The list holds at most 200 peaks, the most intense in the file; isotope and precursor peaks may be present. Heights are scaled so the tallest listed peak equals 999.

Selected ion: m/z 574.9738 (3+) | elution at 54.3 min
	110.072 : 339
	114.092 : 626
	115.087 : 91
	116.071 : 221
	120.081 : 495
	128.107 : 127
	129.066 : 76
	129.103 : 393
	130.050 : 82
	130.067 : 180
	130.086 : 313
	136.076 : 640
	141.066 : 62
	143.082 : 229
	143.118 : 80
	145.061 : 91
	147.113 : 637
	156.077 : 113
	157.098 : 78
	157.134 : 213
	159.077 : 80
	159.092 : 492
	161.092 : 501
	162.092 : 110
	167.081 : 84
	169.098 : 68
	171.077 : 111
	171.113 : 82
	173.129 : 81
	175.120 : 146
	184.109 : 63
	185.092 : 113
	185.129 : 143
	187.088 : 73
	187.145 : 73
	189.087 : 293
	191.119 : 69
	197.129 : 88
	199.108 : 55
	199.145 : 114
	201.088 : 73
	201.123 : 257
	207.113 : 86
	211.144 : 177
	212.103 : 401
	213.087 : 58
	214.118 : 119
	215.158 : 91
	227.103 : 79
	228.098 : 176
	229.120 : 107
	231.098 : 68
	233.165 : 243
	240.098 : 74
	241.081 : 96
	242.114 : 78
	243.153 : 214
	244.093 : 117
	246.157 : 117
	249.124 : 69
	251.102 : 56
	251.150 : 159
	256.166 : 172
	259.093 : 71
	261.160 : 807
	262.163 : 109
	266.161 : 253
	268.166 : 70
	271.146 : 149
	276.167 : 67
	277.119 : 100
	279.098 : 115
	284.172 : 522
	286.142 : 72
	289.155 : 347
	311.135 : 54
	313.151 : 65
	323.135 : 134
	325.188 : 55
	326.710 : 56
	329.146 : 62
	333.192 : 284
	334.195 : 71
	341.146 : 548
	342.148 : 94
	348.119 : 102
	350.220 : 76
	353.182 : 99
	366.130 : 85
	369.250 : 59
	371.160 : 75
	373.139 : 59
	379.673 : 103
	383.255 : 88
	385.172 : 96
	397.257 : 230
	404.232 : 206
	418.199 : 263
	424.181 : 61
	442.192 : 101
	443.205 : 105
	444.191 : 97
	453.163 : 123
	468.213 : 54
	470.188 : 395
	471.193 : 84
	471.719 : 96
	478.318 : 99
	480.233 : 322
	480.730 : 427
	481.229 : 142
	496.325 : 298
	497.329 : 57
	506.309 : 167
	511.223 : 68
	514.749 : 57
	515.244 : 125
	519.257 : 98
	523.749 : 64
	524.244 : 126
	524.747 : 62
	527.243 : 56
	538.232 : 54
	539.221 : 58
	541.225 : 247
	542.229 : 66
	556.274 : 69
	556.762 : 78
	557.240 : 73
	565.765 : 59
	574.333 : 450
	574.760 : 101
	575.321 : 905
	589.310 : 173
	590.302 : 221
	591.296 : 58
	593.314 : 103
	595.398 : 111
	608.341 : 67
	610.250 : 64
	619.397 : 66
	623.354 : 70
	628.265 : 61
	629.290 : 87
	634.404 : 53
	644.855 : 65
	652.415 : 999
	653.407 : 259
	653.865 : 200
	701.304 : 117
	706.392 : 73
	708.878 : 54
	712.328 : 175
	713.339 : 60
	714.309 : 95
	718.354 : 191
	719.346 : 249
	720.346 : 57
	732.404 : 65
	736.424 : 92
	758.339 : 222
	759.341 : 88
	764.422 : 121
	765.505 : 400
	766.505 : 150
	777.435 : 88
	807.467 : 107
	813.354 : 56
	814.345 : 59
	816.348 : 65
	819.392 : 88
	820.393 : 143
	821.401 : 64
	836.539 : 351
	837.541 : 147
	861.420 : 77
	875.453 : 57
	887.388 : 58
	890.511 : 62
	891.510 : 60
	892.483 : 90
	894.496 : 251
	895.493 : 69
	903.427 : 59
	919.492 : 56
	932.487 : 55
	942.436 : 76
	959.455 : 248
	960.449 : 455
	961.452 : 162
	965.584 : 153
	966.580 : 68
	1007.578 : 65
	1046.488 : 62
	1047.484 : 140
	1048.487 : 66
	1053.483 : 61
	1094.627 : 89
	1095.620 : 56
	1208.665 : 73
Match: (+42.01)-VFEPNEEALGVVLHK, high, 85%
Modifications: acetylation on the N-terminus; Calculated monoisotopic mass: 1721.8988 Da; Intensity explained: 37%; Backbone bonds with an ion: 13 of 14; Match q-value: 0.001; From protein: Mitochondrial import inner membrane translocase subunit TIM44 (TIMM44, O43615); Location: 223-237; Taxon: Homo sapiens; Measured neutral mass: 1721.900 Da; Order taken from the database: V1-F2
Ions assigned: Imm-H at 110.072, a1 at 114.092, Imm-F at 120.081, y1-H2O at 129.103, y1-NH3 at 130.086, y1 at 147.113, internal GVV at 256.166, a2 at 261.160, a2 M+1 at 262.163, y2-H2O at 266.161, b2-H2O at 271.146, y2 at 284.172, b2 at 289.155, internal EPN-H2O at 323.135, y6^2 at 326.710, internal EPN at 341.146, internal EPN M+1 at 342.148, internal VLH at 350.220, internal LGVV at 369.250, internal NEE at 373.139, y7^2 at 383.255, y3 at 397.257, b3 at 418.199, internal EPNE at 470.188, internal EPNE M+1 at 471.193, y4-H2O at 478.318, y4 at 496.325, y4 M+1 at 497.329, b4 at 515.244, internal PNEEA at 541.225, internal PNEEA M+1 at 542.229, y5 at 595.398, b5 at 629.290, y12-NH3^2 at 644.855, y6 at 652.415, y13-H2O^2 at 708.878, b6 at 758.339, b6 M+1 at 759.341, y7 at 765.505, y7 M+1 at 766.505, y8 at 836.539, y8 M+1 at 837.541, b7 at 887.388, y9 at 965.584, y9 M+1 at 966.580, b9-H2O at 1053.483, y10 at 1094.627, y11 at 1208.665

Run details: Sample species: Homo sapiens. Protease used: trypsin. Recorded with HCD fragmentation (instrument: Q Exactive HF).